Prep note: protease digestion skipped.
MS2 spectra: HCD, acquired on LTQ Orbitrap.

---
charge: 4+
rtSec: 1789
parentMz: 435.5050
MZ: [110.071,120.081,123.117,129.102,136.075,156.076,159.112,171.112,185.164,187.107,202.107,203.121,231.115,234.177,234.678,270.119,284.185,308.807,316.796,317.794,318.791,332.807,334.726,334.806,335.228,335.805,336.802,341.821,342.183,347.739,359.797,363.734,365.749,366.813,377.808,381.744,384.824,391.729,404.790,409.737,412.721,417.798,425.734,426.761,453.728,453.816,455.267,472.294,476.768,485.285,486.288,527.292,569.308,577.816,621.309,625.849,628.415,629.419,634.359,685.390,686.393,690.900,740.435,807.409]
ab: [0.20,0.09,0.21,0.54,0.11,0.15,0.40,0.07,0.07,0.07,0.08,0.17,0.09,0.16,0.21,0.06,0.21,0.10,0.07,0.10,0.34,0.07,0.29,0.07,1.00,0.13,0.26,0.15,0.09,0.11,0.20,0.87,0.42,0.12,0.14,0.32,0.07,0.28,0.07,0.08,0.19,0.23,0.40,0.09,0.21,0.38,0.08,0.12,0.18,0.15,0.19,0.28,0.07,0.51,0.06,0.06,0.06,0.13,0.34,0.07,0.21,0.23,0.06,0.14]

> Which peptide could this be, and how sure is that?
{"KMVIITTKSVSRYRG": 0.99}

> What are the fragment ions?
  577.816 y10(2+)
  634.359 y11(2+)
  527.292 y9(2+)
  690.900 y12(2+)
  284.185 b5-H2O(2+)
  412.721 y7(2+)
  476.768 y8(2+)
  807.409 y7-NH3
  472.294 b4
  136.075 imm(Y)
  342.183 b3-NH3
  455.267 b4-NH3
  569.308 y10-NH3(2+)
  625.849 y11-NH3(2+)
  621.309 y5-NH3
  740.435 y13(2+)

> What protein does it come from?
C-X-C motif chemokine 14 (CXCL14, O95715), residues 66 to 80.